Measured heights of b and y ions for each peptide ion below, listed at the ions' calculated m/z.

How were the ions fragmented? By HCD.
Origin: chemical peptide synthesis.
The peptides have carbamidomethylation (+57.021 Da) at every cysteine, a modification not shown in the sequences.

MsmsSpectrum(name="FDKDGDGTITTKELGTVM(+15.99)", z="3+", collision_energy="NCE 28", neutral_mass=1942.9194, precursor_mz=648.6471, data=[
    (166.053,1000,"y1"),
    (263.103,51,"b2"),
    (265.122,160,"y2"),
    (366.169,15,"y3"),
    (391.198,13,"b3"),
    (418.675,23,"b8^2+"),
    (423.191,42,"y4"),
    (475.217,11,"b9^2+"),
    (498.258,8,"y9^2+"),
    (506.225,41,"b4"),
    (525.741,29,"b10^2+"),
    (536.275,17,"y5"),
    (563.246,5,"b5"),
    (640.312,25,"b12^2+"),
    (665.317,7,"y6"),
    (678.273,39,"b6"),
    (704.833,36,"b13^2+"),
    (735.294,14,"b7"),
    (761.375,58,"b14^2+"),
    (789.886,27,"b15^2+"),
    (793.412,20,"y7"),
    (836.342,109,"b8"),
    (840.410,83,"b16^2+"),
    (841.419,28,"y16^2+"),
    (889.944,89,"b17^2+"),
    (894.460,42,"y8"),
    (949.426,59,"b9"),
    (995.508,76,"y9"),
    (1050.474,20,"b10"),
    (1151.521,17,"b11")
])

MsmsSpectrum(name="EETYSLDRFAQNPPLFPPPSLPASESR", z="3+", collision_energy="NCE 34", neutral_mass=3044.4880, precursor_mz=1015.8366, data=[
    (175.119,157,"y1"),
    (262.151,144,"y2"),
    (472.246,126,"y9^2+"),
    (520.772,748,"y10^2+"),
    (569.299,428,"y11^2+"),
    (646.315,323,"y6"),
    (759.400,73,"y7"),
    (776.357,205,"b13^2+"),
    (796.428,129,"y15^2+"),
    (824.884,129,"b14^2+"),
    (846.432,117,"y8"),
    (881.426,69,"b15^2+"),
    (943.484,512,"y9"),
    (954.960,55,"b16^2+"),
    (1040.537,583,"y10"),
    (1137.590,1000,"y11"),
    (1284.642,116,"b23^2+"),
    (1284.658,116,"y12"),
    (1340.612,66,"b11"),
    (1397.742,63,"y13"),
    (1454.655,210,"b12"),
    (1494.795,91,"y14"),
    (1551.707,92,"b13"),
    (1908.913,54,"b16")
])

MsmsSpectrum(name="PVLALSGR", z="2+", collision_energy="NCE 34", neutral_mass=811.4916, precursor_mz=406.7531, data=[
    (175.119,78,"y1"),
    (197.128,369,"b2"),
    (232.140,24,"y2"),
    (308.692,3,"y6^2+"),
    (310.213,68,"b3"),
    (319.172,70,"y3"),
    (381.250,26,"b4"),
    (432.257,145,"y4"),
    (503.294,405,"y5"),
    (616.378,1000,"y6"),
    (715.446,267,"y7")
])

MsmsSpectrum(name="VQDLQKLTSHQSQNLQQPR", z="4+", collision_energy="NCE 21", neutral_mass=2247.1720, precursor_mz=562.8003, data=[
    (136.589,13,"y2^2+"),
    (175.119,14,"y1"),
    (200.619,18,"y3^2+"),
    (228.134,169,"b2"),
    (264.648,52,"y4^2+"),
    (272.172,179,"y2"),
    (321.190,98,"y5^2+"),
    (343.161,29,"b3"),
    (356.703,6,"b6^2+"),
    (378.212,29,"y6^2+"),
    (400.230,409,"y3"),
    (413.245,13,"b7^2+"),
    (426.898,26,"b11^3+"),
    (455.909,17,"b12^3+"),
    (456.245,24,"b4"),
    (463.769,7,"b8^2+"),
    (485.757,6,"y8^2+"),
    (498.595,97,"b13^3+"),
    (512.934,8,"y13^3+"),
    (528.289,1000,"y4"),
    (536.609,534,"b14^3+"),
    (549.786,21,"y9^2+"),
    (555.632,10,"y14^3+"),
    (574.304,301,"b15^3+"),
    (575.814,16,"b10^2+"),
    (584.304,18,"b5"),
    (598.319,7,"y15^3+"),
    (616.990,147,"b16^3+"),
    (618.316,7,"y10^2+"),
    (636.013,44,"y16^3+"),
    (639.844,18,"b11^2+"),
    (641.373,121,"y5"),
    (659.676,59,"b17^3+"),
    (661.832,19,"y11^2+"),
    (674.356,558,"y17^3+"),
    (683.360,29,"b12^2+"),
    (712.355,116,"y12^2+"),
    (717.042,262,"y18^3+"),
    (747.389,216,"b13^2+"),
    (755.416,95,"y6"),
    (768.898,30,"y13^2+"),
    (804.410,996,"b14^2+"),
    (832.945,11,"y14^2+"),
    (860.952,175,"b15^2+"),
    (883.474,12,"y7"),
    (924.982,43,"b16^2+"),
    (970.506,14,"y8"),
    (989.011,7,"b17^2+")
])

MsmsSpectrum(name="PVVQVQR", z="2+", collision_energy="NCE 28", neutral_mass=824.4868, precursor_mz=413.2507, data=[
    (175.119,91,"y1"),
    (197.128,456,"b2"),
    (296.197,72,"b3"),
    (303.178,45,"y2"),
    (402.246,102,"y3"),
    (424.255,35,"b4"),
    (530.305,298,"y4"),
    (629.373,1000,"y5"),
    (651.382,15,"b6"),
    (728.441,282,"y6")
])

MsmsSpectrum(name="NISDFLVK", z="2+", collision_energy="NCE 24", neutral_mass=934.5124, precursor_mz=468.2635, data=[
    (147.113,51,"y1"),
    (228.134,174,"b2"),
    (246.181,62,"y2"),
    (253.670,1,"y4^2+"),
    (315.166,7,"b3"),
    (354.700,8,"y6^2+"),
    (359.265,25,"y3"),
    (411.242,24,"y7^2+"),
    (430.193,2,"b4"),
    (506.334,51,"y4"),
    (577.262,2,"b5"),
    (621.361,51,"y5"),
    (708.393,1000,"y6"),
    (789.414,3,"b7"),
    (821.477,30,"y7")
])